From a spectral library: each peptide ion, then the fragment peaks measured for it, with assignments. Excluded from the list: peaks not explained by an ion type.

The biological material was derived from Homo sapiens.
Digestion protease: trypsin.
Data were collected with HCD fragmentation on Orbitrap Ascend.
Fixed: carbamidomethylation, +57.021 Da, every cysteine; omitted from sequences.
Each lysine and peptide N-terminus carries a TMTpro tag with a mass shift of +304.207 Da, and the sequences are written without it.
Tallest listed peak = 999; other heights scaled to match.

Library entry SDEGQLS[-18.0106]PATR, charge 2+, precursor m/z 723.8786
158.092 57 y1-NH3
175.119 296 y1
259.139 56 y2-NH3
276.166 37 y2
305.213 60 whole tag
392.246 88 b1
427.228 37 y4-NH3
444.256 150 y4
496.250 98 y5-NH3
507.273 391 b2
513.277 135 y5
609.336 53 y6-NH3
626.362 91 y6
636.315 179 b3
693.338 109 b4
714.872 302 precursor-H2O(2+)
793.396 83 a5
811.440 558 y8
821.395 346 b5
922.472 61 y9-H2O
934.480 94 b6
940.482 999 y9
1003.498 60 b7
1038.485 42 y10-NH3
1055.511 185 y10
1171.590 68 b9
Confidence in the match: 0.90

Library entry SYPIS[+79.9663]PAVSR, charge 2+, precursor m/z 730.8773
175.119 39 y1
262.150 36 y2
361.219 11 y3
392.246 49 b1
511.297 11 y5-H2O
527.315 22 a2
529.308 193 y5
537.295 10 b2-H2O
555.309 81 b2
598.330 13 y6-H3PO4
681.888 999 precursor-H3PO4(2+)
765.446 18 b4
808.466 68 y8-H3PO4
834.467 108 b5-H3PO4
971.529 30 y9-H3PO4
1002.555 10 b7-H3PO4
1101.626 13 b8-H3PO4
Confidence in the match: 0.99

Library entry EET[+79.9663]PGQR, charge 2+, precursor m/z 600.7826
158.092 10 y1-NH3
175.119 77 y1
283.140 20 int. PGQ
303.177 14 y2
434.256 38 b1
439.241 13 y4-H2O
440.224 40 y4-NH3
457.251 523 y4
540.288 32 y5-H3PO4
551.794 999 precursor-H3PO4(2+)
563.299 36 b2
591.777 19 precursor-H2O(2+)
592.270 11 precursor-NH3(2+)
646.336 397 b3-H3PO4
669.329 22 y6-H3PO4
928.469 20 b6-H3PO4
Confidence in the match: 0.99